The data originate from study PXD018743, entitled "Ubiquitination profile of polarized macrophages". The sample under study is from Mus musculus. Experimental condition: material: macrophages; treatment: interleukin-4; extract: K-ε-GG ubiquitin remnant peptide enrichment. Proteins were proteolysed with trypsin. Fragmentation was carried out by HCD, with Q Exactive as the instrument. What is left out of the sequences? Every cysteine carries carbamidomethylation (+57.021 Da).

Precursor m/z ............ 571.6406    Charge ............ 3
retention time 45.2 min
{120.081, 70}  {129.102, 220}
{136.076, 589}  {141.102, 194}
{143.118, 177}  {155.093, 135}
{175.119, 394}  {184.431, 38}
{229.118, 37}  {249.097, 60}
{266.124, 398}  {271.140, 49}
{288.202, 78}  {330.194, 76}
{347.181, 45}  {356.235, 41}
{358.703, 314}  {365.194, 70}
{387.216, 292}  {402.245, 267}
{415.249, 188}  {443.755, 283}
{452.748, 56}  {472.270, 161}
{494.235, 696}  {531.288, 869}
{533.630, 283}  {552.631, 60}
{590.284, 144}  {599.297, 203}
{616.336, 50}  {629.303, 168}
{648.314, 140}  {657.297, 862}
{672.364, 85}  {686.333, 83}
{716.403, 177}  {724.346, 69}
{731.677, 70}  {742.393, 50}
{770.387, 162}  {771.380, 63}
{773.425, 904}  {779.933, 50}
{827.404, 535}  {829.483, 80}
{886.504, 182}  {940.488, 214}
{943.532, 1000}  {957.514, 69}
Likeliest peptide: HQVEYLGLK[+114.0429]ENIR
Certainty: almost certain, 99%
Also possible: n/a
Elemental formula: C75H121N23O23; Monoisotopic mass: 1711.9006 Da; Error: -0.3 ppm; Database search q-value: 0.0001; Organism: Mus musculus; Observed mass: 1711.900 Da
Fragment ions: 943.53 = y7 | 773.43 = y5 | 531.29 = y4 | 657.30 = b5 | 494.24 = b4 | 136.08 = imm. Y | 827.40 = b7 | 266.12 = b2 | 175.12 = y1 | 387.22 = y5++ | 443.76 = y6++ | 402.25 = y3 | 940.49 = b8 | 886.50 = y6 | 629.30 = a5 | 770.39 = b6 | 472.27 = y7++ | 288.20 = y2 | 365.19 = b3 | 249.10 = b2-NH3 | 347.18 = b3-H2O | 229.12 = internal VE